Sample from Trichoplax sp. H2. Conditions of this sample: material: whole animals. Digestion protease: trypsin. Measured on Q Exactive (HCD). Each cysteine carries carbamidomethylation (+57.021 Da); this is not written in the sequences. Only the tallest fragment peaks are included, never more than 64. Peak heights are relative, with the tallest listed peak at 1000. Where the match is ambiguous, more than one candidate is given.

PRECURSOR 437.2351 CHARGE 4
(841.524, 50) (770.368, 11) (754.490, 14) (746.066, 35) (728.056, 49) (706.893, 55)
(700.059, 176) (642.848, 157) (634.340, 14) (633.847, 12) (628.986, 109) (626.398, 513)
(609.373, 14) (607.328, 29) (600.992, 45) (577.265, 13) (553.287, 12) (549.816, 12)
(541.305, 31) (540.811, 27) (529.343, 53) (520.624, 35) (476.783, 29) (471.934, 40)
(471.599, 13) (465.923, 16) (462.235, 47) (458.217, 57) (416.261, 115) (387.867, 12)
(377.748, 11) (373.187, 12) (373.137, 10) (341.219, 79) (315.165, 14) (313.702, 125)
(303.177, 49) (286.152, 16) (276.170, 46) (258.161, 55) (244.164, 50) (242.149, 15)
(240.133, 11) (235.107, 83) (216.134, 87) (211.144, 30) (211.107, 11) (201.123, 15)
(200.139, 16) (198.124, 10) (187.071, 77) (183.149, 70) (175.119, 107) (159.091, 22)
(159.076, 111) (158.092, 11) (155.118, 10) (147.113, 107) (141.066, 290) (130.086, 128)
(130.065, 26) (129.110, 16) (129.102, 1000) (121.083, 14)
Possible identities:
#1 ADFKADQESKPILQR | near certain
Modified residues: none; Molecular formula: C76H124N22O25; Precursor mass error: +0.3 ppm; Explained intensity: 39%; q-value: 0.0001
Explained peaks: 175.119 = y1, 303.177 = y2, 416.261 = y3, 529.343 = y4, 626.398 = y5, 313.702 = y5 2+, 754.490 = y6, 377.748 = y6 2+, 841.524 = y7, 549.816 = y9 2+, 607.328 = y10 2+, 642.848 = y11 2+, 706.893 = y12 2+, 471.599 = y12 3+, 520.624 = y13 3+, 187.071 = b2, 462.235 = b4, 158.092 = y1-NH3, 286.152 = y2-NH3, 609.373 = y5-NH3, 476.783 = y8-H2O 2+, 540.811 = y9-H2O 2+, 541.305 = y9-NH3 2+, 633.847 = y11-H2O 2+, 634.340 = y11-NH3 2+, 159.076 = a2, 315.165 = internal KAD, 373.137 = internal DQE